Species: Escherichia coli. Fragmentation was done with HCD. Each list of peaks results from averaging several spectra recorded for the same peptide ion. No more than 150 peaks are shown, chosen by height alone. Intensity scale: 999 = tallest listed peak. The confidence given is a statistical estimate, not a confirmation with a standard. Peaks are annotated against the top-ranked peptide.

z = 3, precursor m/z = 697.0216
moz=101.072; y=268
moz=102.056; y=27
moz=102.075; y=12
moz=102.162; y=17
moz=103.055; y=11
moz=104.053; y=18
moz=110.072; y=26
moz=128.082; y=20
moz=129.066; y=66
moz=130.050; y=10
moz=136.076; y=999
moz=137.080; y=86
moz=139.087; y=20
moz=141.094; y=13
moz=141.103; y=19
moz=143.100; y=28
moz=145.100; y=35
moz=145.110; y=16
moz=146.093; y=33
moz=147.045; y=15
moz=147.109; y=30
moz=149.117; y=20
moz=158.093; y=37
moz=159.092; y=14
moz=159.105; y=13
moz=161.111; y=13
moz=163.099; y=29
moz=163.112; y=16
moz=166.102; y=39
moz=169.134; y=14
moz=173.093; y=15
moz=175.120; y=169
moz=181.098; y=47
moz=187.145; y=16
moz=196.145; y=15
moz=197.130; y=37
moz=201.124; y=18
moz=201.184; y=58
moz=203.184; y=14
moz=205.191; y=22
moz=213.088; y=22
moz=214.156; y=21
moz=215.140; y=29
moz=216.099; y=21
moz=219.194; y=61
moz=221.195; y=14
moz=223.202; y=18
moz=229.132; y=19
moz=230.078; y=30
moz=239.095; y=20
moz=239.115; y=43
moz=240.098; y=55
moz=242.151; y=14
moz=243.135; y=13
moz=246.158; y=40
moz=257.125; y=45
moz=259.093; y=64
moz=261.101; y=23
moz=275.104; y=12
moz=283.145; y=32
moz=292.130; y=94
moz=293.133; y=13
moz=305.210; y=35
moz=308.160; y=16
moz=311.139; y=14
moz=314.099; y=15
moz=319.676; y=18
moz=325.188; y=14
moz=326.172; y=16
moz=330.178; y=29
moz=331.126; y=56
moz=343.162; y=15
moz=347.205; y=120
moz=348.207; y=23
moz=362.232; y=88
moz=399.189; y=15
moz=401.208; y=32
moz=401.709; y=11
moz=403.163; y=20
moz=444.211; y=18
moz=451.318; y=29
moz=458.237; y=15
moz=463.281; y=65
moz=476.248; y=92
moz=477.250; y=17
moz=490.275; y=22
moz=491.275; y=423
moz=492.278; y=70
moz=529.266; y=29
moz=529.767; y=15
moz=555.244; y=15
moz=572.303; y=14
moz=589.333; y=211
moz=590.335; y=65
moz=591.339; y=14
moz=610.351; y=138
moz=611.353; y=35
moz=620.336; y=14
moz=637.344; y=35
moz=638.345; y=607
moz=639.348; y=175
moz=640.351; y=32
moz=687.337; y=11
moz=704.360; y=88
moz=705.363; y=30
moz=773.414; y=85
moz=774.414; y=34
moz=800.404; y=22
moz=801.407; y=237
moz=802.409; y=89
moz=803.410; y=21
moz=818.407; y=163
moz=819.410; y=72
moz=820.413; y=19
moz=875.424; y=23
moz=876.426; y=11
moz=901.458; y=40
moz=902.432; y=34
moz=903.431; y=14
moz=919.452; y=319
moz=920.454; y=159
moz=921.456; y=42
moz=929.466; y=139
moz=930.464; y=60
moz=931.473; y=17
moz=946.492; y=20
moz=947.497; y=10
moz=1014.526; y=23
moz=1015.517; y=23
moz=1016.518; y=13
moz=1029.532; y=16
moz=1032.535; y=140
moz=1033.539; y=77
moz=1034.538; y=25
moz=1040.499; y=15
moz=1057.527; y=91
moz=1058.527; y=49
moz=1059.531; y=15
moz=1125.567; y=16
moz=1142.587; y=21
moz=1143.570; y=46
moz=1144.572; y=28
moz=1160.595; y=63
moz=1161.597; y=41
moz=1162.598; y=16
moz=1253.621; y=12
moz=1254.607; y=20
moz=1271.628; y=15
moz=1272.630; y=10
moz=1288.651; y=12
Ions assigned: Q immonium 101.072; E immonium 102.056; Q immonium 13C 102.075; Y immonium 136.076; Y immonium 13C 137.080; int TA-CO 145.100; y1-NH3 158.093; int TA 173.093; y1 175.120; int LT-CO 187.145; int LT-H2O 197.130; int QL-CO 214.156; int LT 215.140; int TN 216.099; y2-NH3 229.132; int ND 230.078; int QL 242.151; int LE 243.135; y2 246.158; int QQ 257.125; int FY-CO 283.145; int YQ 292.130; int YQ 13C 293.133; cleaved tag 305.210; int FY 311.139; y3-NH3 330.178; int TND 331.126; int NDL 343.162; y3 347.205; y3 13C 348.207; b1 362.232; int LTND 444.211; y4-H2O 458.237; a2 463.281; y4 476.248; y4 13C 477.250; b2 491.275; b2 13C 492.278; y5-NH3 572.303; y5 589.333; y5 13C 590.335; y5 13C2 591.339; a3 610.351; a3 13C 611.353; b3-H2O 620.336; b3 638.345; b3 13C 639.348; b3 13C2 640.351; y6-NH3 687.337; y6 704.360; y6 13C 705.363; a4 773.414; a4 13C 774.414; y7-H2O 800.404; b4 801.407; b4 13C 802.409; b4 13C2 803.410; y7 818.407; y7 13C 819.410; y7 13C2 820.413; y8-NH3 902.432; y8-NH3 13C 903.431; y8 919.452; y8 13C 920.454; y8 13C2 921.456; b5 929.466; b5 13C 930.464; b5 13C2 931.473; y9-H2O 1014.526; y9-NH3 1015.517; y9-NH3 13C 1016.518; a6 1029.532; y9 1032.535; y9 13C 1033.539; y9 13C2 1034.538; b6-NH3 1040.499; b6 1057.527; b6 13C 1058.527; b6 13C2 1059.531; y10-H2O 1142.587; y10-NH3 1143.570; y10-NH3 13C 1144.572; y10 1160.595; y10 13C 1161.597; y10 13C2 1162.598; y11 1288.651
Proposed sequence: [+304.2054]-GEFYQQLTNDLETAR (confidence 99%)
PTMs: an iTRAQ 8-plex tag on the N-terminus
Share of listed intensity explained: 82%
Backbone bonds with an ion: 14 of 14
Source protein: 2-amino-3-ketobutyrate coenzyme A ligase (kbl, P0AB77)
Residues: 3-17
Protein's organism: Escherichia coli
Order not fixed by the main ion series: none